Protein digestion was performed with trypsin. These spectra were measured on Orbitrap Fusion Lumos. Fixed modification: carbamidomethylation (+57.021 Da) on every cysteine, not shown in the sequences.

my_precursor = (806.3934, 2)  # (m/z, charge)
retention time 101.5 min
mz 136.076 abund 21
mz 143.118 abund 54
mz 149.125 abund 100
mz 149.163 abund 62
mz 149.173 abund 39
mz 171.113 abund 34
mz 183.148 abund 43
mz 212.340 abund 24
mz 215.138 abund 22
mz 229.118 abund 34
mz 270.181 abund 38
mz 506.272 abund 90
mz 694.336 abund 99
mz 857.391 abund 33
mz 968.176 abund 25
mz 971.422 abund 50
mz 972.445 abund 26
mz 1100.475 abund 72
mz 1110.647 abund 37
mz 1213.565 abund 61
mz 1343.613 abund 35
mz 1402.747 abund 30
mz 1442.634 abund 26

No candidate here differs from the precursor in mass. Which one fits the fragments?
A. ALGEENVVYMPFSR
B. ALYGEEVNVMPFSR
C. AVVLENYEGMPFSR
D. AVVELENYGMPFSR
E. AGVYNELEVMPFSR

Result: D, AVVELENYGMPFSR.

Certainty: confident
Ions assigned:
m/z 506.272: y_4
m/z 694.336: y_6
m/z 857.391: y_7
m/z 971.422: y_8
m/z 1100.475: y_9
m/z 1213.565: y_10
m/z 171.113: b_2
m/z 270.181: b_3
m/z 143.118: a_2
m/z 229.118: VE internal
m/z 136.076: imm(Y)